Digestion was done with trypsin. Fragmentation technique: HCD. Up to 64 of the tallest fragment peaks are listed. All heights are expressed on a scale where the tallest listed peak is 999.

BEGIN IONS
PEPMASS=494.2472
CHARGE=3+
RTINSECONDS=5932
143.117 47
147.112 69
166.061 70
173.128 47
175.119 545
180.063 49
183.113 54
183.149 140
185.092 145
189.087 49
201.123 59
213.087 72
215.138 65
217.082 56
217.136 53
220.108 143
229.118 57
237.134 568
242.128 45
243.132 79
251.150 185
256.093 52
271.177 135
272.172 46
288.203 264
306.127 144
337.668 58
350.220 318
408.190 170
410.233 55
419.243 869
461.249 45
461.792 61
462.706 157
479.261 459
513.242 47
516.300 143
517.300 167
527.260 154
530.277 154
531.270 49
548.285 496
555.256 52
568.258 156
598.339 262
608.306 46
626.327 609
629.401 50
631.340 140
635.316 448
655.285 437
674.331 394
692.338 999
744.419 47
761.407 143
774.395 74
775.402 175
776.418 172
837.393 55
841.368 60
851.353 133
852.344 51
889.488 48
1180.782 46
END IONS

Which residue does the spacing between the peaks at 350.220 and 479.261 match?
For a gap of 129.041, the match is glutamate (E), with residue mass 129.043.

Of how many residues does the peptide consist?
It has 12 residues.

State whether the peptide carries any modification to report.
No, none to report.

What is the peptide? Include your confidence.
VHLEFYGSEMIR
Probability: 0.99

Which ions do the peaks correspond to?
y1 (175.12), y2 (288.20), y3 (419.24), y4 (548.29), y5 (635.32), y6 (692.34), b2 (237.13), b3 (350.22), b4 (479.26), b5 (626.33), y2-17 (271.18), y4-18 (530.28), y6-18 (674.33), y6-18^2 (337.67), y7-18 (837.39), b4-18 (461.25), int SE-28 (189.09), int LE-28 (215.14), int SE (217.08), int LE (243.13), int HL (251.15), int HLEF (527.26)

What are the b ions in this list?
b2, b3, b4 and b5.

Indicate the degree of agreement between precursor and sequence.
By calculation the m/z is 494.2466, which means an error of +1.2 ppm.

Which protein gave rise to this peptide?
Uncharacterized protein (Bd1327, Q6MND1, Bdellovibrio bacteriovorus), residues 115 to 126.

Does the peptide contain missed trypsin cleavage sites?
Zero.